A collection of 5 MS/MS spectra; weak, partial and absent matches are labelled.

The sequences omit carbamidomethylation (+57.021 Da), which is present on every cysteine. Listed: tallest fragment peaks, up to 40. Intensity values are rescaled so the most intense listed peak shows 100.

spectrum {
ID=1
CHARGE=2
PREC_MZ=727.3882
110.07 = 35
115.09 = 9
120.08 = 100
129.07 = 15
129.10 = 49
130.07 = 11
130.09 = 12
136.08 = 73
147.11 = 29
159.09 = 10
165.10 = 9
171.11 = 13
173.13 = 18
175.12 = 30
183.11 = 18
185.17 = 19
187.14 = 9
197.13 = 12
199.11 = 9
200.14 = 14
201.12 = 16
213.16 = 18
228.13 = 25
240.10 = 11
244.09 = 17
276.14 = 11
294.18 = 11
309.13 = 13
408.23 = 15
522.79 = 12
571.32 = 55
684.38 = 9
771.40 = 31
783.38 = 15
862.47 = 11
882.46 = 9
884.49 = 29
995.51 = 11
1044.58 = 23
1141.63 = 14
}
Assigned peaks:
y1 +K	147.11
y2 +F	294.18
y3 +N	408.23
y5 +LY	684.38
y6 +S	771.40
y7 +L	884.49
b2 +LN	228.13
y1-H2O	129.10
y1-NH3	130.09
a2	200.14
int LS-CO	173.13
int LS-H2O	183.11
int VL-CO	185.17
int LS	201.12
int VL	213.16
int NE	244.09
Imm-F	120.08
Imm-Y	136.08
Plausible peptides:
1) LNENVLSLYNFK	0.99
Calculated mass: 1452.7613 Da
Precursor mass error: +0.4 ppm
Protein: Laminin subunit alpha-3 (LAMA3, Q16787)
Position in protein: 2567-2578
Species: Homo sapiens
Termini: one end was not made by the enzyme

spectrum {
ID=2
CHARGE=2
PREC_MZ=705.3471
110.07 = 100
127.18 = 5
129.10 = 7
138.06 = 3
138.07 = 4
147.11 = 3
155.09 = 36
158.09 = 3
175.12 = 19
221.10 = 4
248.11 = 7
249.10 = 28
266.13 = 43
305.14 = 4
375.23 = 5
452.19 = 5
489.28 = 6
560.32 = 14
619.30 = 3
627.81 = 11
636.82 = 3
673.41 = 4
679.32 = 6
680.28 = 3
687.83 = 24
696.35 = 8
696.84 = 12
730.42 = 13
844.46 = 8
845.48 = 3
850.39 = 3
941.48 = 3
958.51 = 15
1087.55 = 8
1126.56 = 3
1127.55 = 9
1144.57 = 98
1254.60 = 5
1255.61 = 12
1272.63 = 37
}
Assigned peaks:
y1 +R	175.12
y3 +SI	375.23
y4 +N	489.28
y5 +A	560.32
y6 +L	673.41
y7 +G	730.42
y8 +N	844.46
y9 +N	958.51
y10 +E	1087.55
y11 +G	1144.57
y12 +Q	1272.63
y12(2+)	636.82
b2 +HQ	266.13
b4 +GE	452.19
b6 +NN	680.28
b8 +GL	850.39
y1-NH3	158.09
y9-NH3	941.48
y11-H2O	1126.56
y11-NH3	1127.55
y12-NH3	1255.61
y12-H2O(2+)	627.81
b2-H2O	248.11
b2-NH3	249.10
b3-H2O	305.14
p-H2O(2+)	696.35
p-NH3(2+)	696.84
Imm-H	110.07
Plausible peptides:
1) HQGENNGLANSIR	0.99
Calculated mass: 1408.6807 Da
Precursor mass error: -0.8 ppm
Protein: Laminin subunit alpha-3 (LAMA3, Q16787)
Position in protein: 2013-2025
Species: Homo sapiens
Termini: one end was not made by the enzyme

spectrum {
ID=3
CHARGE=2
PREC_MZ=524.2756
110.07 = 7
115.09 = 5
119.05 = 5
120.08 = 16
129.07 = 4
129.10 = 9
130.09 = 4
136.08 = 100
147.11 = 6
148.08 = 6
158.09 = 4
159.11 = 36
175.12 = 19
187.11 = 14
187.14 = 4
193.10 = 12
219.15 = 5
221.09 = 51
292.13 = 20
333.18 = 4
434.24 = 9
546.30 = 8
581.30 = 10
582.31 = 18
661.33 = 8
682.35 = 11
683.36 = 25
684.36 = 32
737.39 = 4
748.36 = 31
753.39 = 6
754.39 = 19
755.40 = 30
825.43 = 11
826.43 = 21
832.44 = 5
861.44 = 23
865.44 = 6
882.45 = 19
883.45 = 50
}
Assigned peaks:
y1 +R	175.12
y5	546.30
y6 +D	661.33
y7 +S	748.36
y8 +I	861.44
b2 +SV	187.11
y1-NH3	158.09
a2	159.11
Plausible peptides:
1) SVISDNSGLR	0.99
Calculated mass: 1046.5356 Da
Precursor mass error: +1.0 ppm
Protein: Laminin subunit alpha-3 (LAMA3, Q16787)
Position in protein: 2852-2861
Species: Homo sapiens
Termini: one end was not made by the enzyme

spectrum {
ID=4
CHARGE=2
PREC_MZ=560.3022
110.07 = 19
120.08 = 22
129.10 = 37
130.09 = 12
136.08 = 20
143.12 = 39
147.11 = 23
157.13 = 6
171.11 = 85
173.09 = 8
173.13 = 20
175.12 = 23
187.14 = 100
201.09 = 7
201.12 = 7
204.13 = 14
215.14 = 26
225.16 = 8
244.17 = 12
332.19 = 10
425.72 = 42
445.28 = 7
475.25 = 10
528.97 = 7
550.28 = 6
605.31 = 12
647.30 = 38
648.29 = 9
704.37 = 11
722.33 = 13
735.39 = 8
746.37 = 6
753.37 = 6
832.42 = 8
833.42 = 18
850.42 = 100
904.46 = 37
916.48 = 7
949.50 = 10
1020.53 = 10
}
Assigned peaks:
y1 +K	147.11
y2 +G	204.13
y6	753.37
y7 +P	850.42
y7(2+)	425.72
y8 +V	949.50
y8(2+)	475.25
y9 +A	1020.53
b2 +VA	171.11
b8	916.48
y1-H2O	129.10
y1-NH3	130.09
y5-NH3	605.31
a2	143.12
int PMRFN[Deamidated]	647.30
Imm-F	120.08
Plausible peptides:
1) VAVPMRFN[Deamidated]GK	0.80

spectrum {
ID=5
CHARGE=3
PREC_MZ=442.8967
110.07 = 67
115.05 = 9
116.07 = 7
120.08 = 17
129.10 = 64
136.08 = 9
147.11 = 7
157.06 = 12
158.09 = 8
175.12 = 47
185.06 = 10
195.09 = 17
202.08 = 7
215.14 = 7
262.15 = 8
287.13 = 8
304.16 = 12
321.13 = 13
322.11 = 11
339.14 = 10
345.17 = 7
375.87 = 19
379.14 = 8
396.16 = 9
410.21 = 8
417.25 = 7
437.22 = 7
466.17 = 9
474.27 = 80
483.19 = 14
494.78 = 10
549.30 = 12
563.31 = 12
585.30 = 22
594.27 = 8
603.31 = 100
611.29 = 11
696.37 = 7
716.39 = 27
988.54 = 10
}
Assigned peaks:
y1 +R	175.12
y2 +E	304.16
y3 +L	417.25
y4 +G	474.27
y5 +E	603.31
y6 +I	716.39
y9 +GSK	988.54
y9(2+)	494.78
y10(2+) +H	563.31
y10(3+)	375.87
b2 +SN	202.08
b3 +H	339.14
b4 +G	396.16
b5 +S	483.19
b6 +K	611.29
y1-NH3	158.09
y2-NH3	287.13
y5-H2O	585.30
b2-NH3	185.06
b3-H2O	321.13
b3-NH3	322.11
b4-NH3	379.14
b5-NH3	466.17
b6-NH3	594.27
p-NH3(3+)	437.22
int HG	195.09
int HGSK	410.21
Imm-H	110.07
Plausible peptides:
1) SNHGSKIEGLER	0.99
Calculated mass: 1325.6688 Da
Precursor mass error: -0.4 ppm
Protein: Laminin subunit alpha-3 (LAMA3, Q16787)
Position in protein: 1882-1893
Species: Homo sapiens
Termini: one end was not made by the enzyme

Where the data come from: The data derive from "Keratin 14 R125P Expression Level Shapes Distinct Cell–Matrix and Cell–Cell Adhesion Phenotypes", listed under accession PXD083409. Sample origin: Homo sapiens. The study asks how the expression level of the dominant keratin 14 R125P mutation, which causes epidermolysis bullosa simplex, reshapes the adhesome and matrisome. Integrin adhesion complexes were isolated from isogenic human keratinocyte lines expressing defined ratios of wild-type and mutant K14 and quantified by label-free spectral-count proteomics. Cells grown 72 h, crosslinked with DTBP, lysed in RIPA, cell bodies washed off, adhesion complexes scraped, acetone-precipitated, in-gel trypsin digested; nanoLC-MS/MS (UltiMate 3000, Q Exactive HF, 60 min gradient), Mascot/Scaffold spectral counting. Recorded for this sample: material: integrin adhesion complexes from keratinocytes; time: 72 h culture; extract: DTBP-crosslinked integrin adhesion complex isolation, in-gel trypsin digestion. The proteins were cleaved with trypsin. Run on Q Exactive HF.